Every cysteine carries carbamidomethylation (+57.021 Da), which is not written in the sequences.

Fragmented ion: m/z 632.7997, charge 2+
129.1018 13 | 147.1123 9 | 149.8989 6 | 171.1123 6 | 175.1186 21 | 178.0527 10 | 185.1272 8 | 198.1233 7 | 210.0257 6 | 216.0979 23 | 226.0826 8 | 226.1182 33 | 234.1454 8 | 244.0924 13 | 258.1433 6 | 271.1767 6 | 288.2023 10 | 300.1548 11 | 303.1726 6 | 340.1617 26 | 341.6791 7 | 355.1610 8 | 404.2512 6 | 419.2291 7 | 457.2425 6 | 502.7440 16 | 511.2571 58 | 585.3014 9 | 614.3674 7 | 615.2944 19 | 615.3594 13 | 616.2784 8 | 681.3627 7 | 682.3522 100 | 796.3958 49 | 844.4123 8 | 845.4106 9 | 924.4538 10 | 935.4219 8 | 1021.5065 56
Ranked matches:
1. NEPQNPGANSAR(+10) (confidence 99%)
Mods: a heavy SILAC label on R12
Mass error: +1.3 ppm
Share of listed intensity explained: 67%
Cleavages seen: 7 of 11
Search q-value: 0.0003
Protein match: Ras-related protein Rab-5A (RAB5A, P20339)
Position in protein: 184-195
Protein's organism: Homo sapiens
Fragment assignments: 185.1272 -> y1 +R(+10) | 457.2425 -> y4 +NSA | 585.3014 -> y6 +GA | 682.3522 -> y7 +P | 341.6791 -> y7 2+ | 796.3958 -> y8 +N | 924.4538 -> y9 +Q | 1021.5065 -> y10 +P | 511.2571 -> y10 2+ | 244.0924 -> b2 +NE | 502.7440 -> y10-NH3 2+ | 226.0826 -> b2-H2O | 216.0979 -> a2 | 198.1233 -> internal-PQ-CO | 226.1182 -> internal-PQ | 340.1617 -> internal-PQN | 355.1610 -> internal-EPQ

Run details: The sample was prepared from Homo sapiens. Experimental condition: strain: PC-3; material: cells; extract: streptavidin pull-down of APEX-biotinylated proteins; silac mix: light empty-vector APEX control and heavy APEX-G3BP1. Enzymatic digestion was performed using trypsin. Mass spectrometer Orbitrap Fusion Lumos, fragmentation HCD.